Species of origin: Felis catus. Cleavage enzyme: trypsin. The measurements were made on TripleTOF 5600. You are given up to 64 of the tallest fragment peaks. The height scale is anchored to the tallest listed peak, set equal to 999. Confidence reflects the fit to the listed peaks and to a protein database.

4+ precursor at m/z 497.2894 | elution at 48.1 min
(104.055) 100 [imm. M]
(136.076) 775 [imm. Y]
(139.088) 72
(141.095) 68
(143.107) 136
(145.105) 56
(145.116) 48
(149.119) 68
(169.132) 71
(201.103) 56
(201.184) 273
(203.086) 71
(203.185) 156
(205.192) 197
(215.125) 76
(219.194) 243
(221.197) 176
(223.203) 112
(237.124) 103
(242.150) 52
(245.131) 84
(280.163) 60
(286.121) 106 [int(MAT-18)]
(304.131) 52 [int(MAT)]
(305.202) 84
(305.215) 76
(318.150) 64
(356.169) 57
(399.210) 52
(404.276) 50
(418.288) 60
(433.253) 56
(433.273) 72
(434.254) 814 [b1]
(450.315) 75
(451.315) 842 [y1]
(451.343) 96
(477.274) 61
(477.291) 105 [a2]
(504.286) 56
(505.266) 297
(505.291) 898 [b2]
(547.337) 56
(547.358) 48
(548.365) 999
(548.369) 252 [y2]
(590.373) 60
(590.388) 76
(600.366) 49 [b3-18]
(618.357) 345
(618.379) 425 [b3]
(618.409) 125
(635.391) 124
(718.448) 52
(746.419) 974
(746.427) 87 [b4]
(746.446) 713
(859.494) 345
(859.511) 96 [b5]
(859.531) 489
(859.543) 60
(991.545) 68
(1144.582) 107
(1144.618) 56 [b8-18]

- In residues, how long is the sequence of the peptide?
  Length: 12 residues.

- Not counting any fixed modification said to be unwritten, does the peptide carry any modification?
  Affirmative: an iTRAQ 8-plex tag on the N-terminus and an iTRAQ 8-plex tag on K12.

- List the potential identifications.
  [iTRAQ8plex]-EALQLMATYLPK[iTRAQ8plex] (99%)